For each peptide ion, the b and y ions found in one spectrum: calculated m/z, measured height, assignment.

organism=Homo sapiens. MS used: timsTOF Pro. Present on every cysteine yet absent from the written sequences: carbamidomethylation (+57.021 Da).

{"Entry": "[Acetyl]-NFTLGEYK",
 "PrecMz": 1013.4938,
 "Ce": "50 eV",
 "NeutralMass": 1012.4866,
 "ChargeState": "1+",
 "peakList": [[575.282, 10000, "b5"], [609.324, 7935, "y5"], [496.240, 7798, "y4"], [704.325, 6533, "b6"], [867.388, 4133, "b7"], [518.261, 3267, "b4"], [439.219, 3000, "y3"]]}

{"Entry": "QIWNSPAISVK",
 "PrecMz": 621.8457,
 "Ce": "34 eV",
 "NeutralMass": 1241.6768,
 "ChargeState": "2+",
 "peakList": [[701.419, 10000, "y7"], [446.297, 8350, "y4"], [815.462, 7217, "y8"], [1114.625, 6606, "y10"], [333.213, 6001, "y3"], [1001.541, 5566, "y9"], [614.387, 4521, "y6"]]}

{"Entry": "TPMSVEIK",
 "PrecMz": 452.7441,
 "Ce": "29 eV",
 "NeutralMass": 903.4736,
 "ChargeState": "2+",
 "peakList": [[706.380, 10000, "y6"], [389.239, 3435, "y3"], [488.308, 3384, "y4"], [417.180, 3103, "b4"], [260.197, 2590, "y2"], [645.291, 2410, "b6"], [330.148, 2153, "b3"], [575.340, 2153, "y5"], [516.249, 2051, "b5"], [803.433, 1820, "y7"]]}

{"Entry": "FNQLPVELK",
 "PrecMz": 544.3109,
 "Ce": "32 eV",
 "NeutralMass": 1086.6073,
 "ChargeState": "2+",
 "peakList": [[585.361, 10000, "y5"], [698.445, 7729, "y6"], [260.197, 4592, "y2"], [826.503, 4082, "y7"], [389.239, 3291, "y3"], [488.308, 2883, "y4"], [828.425, 2754, "b7"], [262.119, 2245, "b2"], [699.382, 2041, "b6"], [940.546, 1301, "y8"], [390.177, 1174, "b3"]]}

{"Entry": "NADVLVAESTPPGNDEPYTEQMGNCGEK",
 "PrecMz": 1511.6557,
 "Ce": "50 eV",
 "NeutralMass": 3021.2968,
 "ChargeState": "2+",
 "peakList": [[812.415, 10000, "b8"], [612.335, 9902, "b6"], [923.371, 9609, "y8"], [1000.495, 9517, "b10"], [333.177, 8154, "y3"], [683.372, 6699, "b7"], [899.447, 5532, "b9"], [1194.600, 5435, "b12"], [1413.577, 2815, "y12"], [493.208, 1942, "y4"], [1052.414, 1165, "y9"]]}

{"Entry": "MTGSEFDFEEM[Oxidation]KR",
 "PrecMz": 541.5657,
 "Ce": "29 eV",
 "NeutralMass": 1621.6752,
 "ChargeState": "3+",
 "peakList": [[579.292, 10000, "y4"], [695.801, 9629, "y11++"], [1390.594, 8242, "y11"], [855.403, 8149, "y6"], [1117.498, 6387, "y8"], [970.430, 5557, "y7"], [708.334, 5371, "y5"], [667.290, 5000, "y10++"], [1333.573, 4814, "y10"], [1246.541, 3518, "y9"]]}

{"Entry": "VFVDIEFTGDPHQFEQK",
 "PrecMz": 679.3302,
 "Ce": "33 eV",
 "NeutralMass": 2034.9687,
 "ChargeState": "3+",
 "peakList": [[667.312, 10000, "y11++"], [913.453, 4727, "y7"], [895.423, 4207, "y15++"], [461.239, 3901, "b4"], [457.230, 3384, "y7++"], [593.778, 3140, "y10++"], [247.144, 3018, "b2"], [514.743, 3018, "y8++"], [731.833, 2773, "y12++"], [845.889, 2712, "y14++"], [1186.549, 2590, "y10"], [788.376, 2439, "y13++"], [1028.480, 1890, "y8"], [1085.501, 1830, "y9"], [1333.617, 1799, "y11"], [968.957, 1708, "y16++"], [679.325, 1525, "b12++"], [679.341, 1494, "y5"], [1462.660, 762, "y12"], [1575.744, 671, "y13"]]}